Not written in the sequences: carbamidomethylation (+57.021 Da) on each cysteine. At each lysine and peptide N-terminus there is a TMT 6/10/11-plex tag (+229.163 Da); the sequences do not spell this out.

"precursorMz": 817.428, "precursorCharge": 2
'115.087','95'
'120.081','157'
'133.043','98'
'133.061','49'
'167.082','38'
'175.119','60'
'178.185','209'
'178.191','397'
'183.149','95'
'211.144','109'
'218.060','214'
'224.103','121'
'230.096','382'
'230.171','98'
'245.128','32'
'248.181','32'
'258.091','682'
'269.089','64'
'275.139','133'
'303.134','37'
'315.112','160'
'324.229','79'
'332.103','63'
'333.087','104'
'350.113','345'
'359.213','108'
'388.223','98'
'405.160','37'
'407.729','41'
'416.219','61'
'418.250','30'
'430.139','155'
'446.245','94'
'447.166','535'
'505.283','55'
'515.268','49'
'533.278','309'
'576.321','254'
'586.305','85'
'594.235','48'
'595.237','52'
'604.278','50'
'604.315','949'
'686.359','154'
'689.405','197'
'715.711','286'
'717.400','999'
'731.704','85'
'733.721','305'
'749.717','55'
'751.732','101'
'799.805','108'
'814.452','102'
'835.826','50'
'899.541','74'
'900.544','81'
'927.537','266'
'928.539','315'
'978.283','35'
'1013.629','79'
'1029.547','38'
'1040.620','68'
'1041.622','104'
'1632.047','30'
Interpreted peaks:
ion	m/z
y1	133.06
y3	350.11
y4	447.17
y5	594.24
b1	359.21
b2	446.25
b3	533.28
b4	604.32
b5	717.40
b6	814.45
b7	927.54
b8	1040.62
y3-H2O	332.10
y3-NH3	333.09
y4-NH3	430.14
b3-H2O	515.27
b4-H2O	586.31
a2	418.25
a3	505.28
a4	576.32
a5	689.41
a7	899.54
internal LP-CO	183.15
internal LP	211.14
internal CG	218.06
internal PC-CO	230.10
internal FP	245.13
internal PC	258.09
internal PCG	315.11
internal LPL	324.23
internal FPC	405.16
immonium F	120.08
immonium C(cam)	133.04
whole tag	230.17
a7 iso1	900.54
Proposed peptide: ESSALPLLFPCGN
Assignment confidence: near certain, 99%
Modifications: only the fixed ones
Protein: Uroporphyrinogen-III synthase (Mgu, P10746)
Organism: Homo sapiens
Order taken from the database: C11-G12

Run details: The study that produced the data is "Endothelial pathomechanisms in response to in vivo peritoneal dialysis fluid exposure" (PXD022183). The biological material was derived from Homo sapiens. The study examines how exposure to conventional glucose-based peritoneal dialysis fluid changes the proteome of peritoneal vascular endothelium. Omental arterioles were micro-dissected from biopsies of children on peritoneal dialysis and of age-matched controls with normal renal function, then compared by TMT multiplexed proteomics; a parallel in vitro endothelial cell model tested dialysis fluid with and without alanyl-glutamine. Digest: trypsin. Setup: Q Exactive, HCD.